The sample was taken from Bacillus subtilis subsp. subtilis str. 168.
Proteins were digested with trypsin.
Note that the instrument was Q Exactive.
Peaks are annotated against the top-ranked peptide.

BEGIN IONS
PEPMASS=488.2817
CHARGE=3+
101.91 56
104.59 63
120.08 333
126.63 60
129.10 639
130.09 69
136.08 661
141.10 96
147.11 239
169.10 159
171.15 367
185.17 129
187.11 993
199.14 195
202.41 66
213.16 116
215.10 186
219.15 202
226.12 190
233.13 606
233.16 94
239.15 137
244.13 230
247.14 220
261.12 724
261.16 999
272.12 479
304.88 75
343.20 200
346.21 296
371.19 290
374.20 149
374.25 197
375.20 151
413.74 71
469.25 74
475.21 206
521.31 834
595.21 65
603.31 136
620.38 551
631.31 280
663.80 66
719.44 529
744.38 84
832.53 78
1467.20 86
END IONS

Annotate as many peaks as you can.
120.08 = Imm-F, 129.10 = y1-18, 130.09 = y1-17, 136.08 = Imm-Y, 147.11 = y1, 171.15 = internal VV-28, 185.17 = internal IV-28, 187.11 = a2, 199.14 = internal VV, 213.16 = internal IV, 215.10 = b2, 219.15 = internal VF-28, 233.13 = internal PY-28, 244.13 = a3, 247.14 = internal VF, 261.12 = internal PY, 261.16 = y2, 272.12 = b3, 343.20 = a4, 346.21 = internal VVF, 371.19 = b4, 375.20 = internal FLN, 521.31 = y4, 603.31 = a6, 620.38 = y5, 631.31 = b6, 719.44 = y6, 832.53 = y7

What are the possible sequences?
N[+0.9840]VGVPYIVVFLNK [very strong, 98%]

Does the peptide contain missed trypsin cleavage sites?
Zero.